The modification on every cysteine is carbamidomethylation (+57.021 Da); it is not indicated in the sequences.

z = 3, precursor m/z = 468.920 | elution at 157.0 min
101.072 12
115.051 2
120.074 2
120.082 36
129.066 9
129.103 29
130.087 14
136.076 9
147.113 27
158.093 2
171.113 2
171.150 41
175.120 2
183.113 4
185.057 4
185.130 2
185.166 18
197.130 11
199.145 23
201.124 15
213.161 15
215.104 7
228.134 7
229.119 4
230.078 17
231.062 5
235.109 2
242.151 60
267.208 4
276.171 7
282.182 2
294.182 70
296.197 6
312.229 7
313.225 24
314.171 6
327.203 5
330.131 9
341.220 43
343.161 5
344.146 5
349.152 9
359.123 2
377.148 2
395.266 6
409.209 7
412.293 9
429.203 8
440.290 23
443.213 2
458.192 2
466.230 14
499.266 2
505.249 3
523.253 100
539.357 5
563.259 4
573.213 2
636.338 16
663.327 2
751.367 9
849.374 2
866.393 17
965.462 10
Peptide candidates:
- GALVVVN[Deamidated]DLGGDFK, probability 0.99
Modifications: deamidation on N7
Elemental formula: C63H101N15O21
Monoisotopic mass: 1403.7296 Da
Backbone bonds with an ion: 12 of 13
Protein: Peroxisomal multifunctional enzyme type 2 (HSD17B4, P51659)
Location: 33-46
Observed mass: 1403.738 Da
Order not shown by the fragments: G1-A2
Matched peaks:
101.07 a2
115.05 internal-GG
120.08 imm(F)
129.07 b2
129.10 y1-H2O
130.09 y1-NH3
147.11 y1
171.11 internal-LG
171.15 internal-VV-CO
185.13 internal-AL
185.17 internal-LV-CO
199.15 internal-VV
201.12 internal-DL-CO
213.16 internal-LV
215.10 internal-VN[Deamidated]
228.13 internal-LGG
229.12 internal-DL
230.08 internal-GGD
231.06 internal-N[Deamidated]D
242.15 b3
276.17 y2-H2O
294.18 y2
312.23 internal-LVV
313.23 a4
314.17 internal-VVN[Deamidated]
330.13 internal-VN[Deamidated]D
341.22 b4
343.16 internal-DLGG
344.15 internal-N[Deamidated]DL
377.15 internal-GGDF
409.21 y3
412.29 a5
429.20 internal-VVN[Deamidated]D
440.29 b5
443.21 internal-VN[Deamidated]DL
466.23 y4
523.25 y5
539.36 b6
636.34 y6
751.37 y7
849.37 y8-NH3
866.39 y8
965.46 y9

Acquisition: Source organism: Homo sapiens. Recorded for this sample: method: Q Exactive, LC-MS/MS. Digestion protease: trypsin. The fragments were produced by HCD.